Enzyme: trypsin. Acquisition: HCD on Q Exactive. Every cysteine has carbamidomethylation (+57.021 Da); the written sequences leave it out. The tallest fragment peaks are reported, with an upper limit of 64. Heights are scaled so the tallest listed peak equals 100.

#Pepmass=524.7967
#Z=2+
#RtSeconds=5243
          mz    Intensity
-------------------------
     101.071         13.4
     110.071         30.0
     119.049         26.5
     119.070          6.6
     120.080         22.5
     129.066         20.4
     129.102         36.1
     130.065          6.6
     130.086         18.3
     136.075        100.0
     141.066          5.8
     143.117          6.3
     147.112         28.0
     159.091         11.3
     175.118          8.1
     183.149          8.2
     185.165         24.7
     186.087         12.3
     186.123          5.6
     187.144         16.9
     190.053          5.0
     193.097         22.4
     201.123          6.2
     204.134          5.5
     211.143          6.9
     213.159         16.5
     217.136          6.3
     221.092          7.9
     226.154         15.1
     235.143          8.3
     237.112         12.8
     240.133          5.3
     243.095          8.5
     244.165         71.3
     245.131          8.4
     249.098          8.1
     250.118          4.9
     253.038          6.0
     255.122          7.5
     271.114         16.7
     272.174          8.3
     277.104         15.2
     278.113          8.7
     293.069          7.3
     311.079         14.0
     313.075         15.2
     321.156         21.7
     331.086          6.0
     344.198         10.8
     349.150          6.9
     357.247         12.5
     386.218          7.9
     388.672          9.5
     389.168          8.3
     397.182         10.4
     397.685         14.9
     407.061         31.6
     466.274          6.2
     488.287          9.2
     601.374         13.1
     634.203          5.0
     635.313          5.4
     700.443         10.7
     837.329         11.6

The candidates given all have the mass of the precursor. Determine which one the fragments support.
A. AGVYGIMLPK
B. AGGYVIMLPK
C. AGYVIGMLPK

Best fit: B

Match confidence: confident, 99%
Assigned peaks:
136.075 → immonium Y
244.165 → y2
129.102 → y1-H2O
147.112 → y1
321.156 → a4
129.066 → b2
130.086 → y1-NH3
226.154 → y2-H2O
101.071 → a2
601.374 → y5
357.247 → y3
186.087 → b3
344.198 → VIM internal
700.443 → y6
488.287 → y4
278.113 → GGY internal
349.150 → b4